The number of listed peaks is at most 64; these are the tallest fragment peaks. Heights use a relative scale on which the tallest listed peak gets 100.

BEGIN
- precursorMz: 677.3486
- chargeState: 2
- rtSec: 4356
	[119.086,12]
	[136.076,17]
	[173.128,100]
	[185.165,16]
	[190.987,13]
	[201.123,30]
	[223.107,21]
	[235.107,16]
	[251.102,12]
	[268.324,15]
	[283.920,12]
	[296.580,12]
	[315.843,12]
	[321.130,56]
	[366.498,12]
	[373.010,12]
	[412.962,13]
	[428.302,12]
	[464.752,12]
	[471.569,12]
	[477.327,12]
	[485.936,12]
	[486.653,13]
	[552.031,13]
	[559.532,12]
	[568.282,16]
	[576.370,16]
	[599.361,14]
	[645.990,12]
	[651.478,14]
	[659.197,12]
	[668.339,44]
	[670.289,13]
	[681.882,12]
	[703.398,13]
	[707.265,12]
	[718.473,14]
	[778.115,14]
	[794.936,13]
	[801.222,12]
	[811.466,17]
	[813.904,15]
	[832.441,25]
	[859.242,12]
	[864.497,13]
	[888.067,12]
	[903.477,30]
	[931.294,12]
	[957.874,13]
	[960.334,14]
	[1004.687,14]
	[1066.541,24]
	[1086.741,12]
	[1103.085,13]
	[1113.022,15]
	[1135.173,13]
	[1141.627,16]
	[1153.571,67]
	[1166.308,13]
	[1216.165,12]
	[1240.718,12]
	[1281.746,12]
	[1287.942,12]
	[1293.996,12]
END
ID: TVSYAEEATAALK
How sure: fairly confident
Chemical formula: C59H96N14O22 | Monoisotopic mass: 1352.6824 Da | Precursor mass error: +0.2 ppm | Share of listed intensity explained: 33% | Bonds covered: 5 of 12 | Protein: Uncharacterized protein (CHLRE_12g522800v5, A0A2K3D465)
Interpreted peaks: 703.398 y(7) | 832.441 y(8) | 903.477 y(9) | 1066.541 y(10) | 1153.571 y(11) | 201.123 b(2) | 568.282 y(11)-H2O++ | 173.128 a(2) | 668.339 prec-H2O++ | 136.076 immonium Y

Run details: The biological material was derived from Chlamydomonas reinhardtii. Sample details: material: soluble secretome of mating gametes; extract: SDS-PAGE gel slice, tryptic digest. The digest was prepared with trypsin. Recorded on Orbitrap Fusion.